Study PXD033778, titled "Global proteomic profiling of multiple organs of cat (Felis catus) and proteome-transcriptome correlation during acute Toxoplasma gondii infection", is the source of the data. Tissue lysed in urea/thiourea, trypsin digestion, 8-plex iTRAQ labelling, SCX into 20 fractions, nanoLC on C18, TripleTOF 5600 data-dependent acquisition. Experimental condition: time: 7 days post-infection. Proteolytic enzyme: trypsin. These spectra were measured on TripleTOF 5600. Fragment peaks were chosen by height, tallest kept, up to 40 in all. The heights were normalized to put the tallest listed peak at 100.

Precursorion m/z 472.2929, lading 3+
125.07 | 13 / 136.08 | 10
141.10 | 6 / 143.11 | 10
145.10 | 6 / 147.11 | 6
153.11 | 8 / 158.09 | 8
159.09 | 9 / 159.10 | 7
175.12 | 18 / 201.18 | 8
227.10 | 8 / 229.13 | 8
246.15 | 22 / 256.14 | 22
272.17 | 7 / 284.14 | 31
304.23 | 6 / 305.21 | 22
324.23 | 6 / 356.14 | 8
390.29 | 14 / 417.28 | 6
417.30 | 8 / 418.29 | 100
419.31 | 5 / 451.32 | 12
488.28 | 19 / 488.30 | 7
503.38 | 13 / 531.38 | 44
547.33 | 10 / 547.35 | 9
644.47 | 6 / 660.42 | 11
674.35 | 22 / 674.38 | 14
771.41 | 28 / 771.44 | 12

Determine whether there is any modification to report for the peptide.
The answer is yes: an iTRAQ 8-plex tag on the N-terminus.

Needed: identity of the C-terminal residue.
Arginine, i.e. R.

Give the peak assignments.
175.12	y1 +R
246.15	y2 +A
488.28	y4 +LE
674.35	y5 +W
771.41	y6 +P
418.29	b1 +[iTRAQ8plex]-L
531.38	b2 +L
644.47	b3 +L
158.09	y1-17
229.13	y2-17
503.38	a2
256.14	int. PW-28
284.14	int. PW
324.23	int. LLP
159.09	imm W
305.21	intact tag

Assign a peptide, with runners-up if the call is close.
[iTRAQ8plex]-LLLPWLEAR, 99%

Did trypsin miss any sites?
None present.